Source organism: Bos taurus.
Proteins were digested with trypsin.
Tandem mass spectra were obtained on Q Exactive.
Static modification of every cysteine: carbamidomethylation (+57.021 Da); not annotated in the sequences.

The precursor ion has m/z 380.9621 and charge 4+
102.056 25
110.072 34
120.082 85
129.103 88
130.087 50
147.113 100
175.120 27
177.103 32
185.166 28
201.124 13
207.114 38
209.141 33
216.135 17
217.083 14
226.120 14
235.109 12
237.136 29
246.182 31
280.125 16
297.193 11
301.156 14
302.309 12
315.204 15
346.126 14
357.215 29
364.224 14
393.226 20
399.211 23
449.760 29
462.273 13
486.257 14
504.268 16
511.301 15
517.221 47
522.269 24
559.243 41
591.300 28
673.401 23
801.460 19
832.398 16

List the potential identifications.
1. HVVGETPQEQLKR	99%

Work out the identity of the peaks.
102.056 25 E immonium
110.072 34 H immonium
120.082 85 ?
129.103 88 ?
130.087 50 ?
147.113 100 ?
175.120 27 y(1)
177.103 32 ?
185.166 28 ?
201.124 13 ?
207.114 38 ?
209.141 33 a(2)
216.135 17 ?
217.083 14 ?
226.120 14 ?
235.109 12 ?
237.136 29 b(2)
246.182 31 ?
280.125 16 ?
297.193 11 ?
301.156 14 ?
302.309 12 ?
315.204 15 ?
346.126 14 ?
357.215 29 ?
364.224 14 ?
393.226 20 b(4)
399.211 23 ?
449.760 29 y(7)++
462.273 13 ?
486.257 14 ?
504.268 16 ?
511.301 15 ?
517.221 47 ?
522.269 24 b(5)
559.243 41 ?
591.300 28 ?
673.401 23 y(5)
801.460 19 y(6)
832.398 16 ?

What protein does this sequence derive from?
NLR family pyrin domain containing 8 (NLRP8, E1BL33), residues 443 to 455.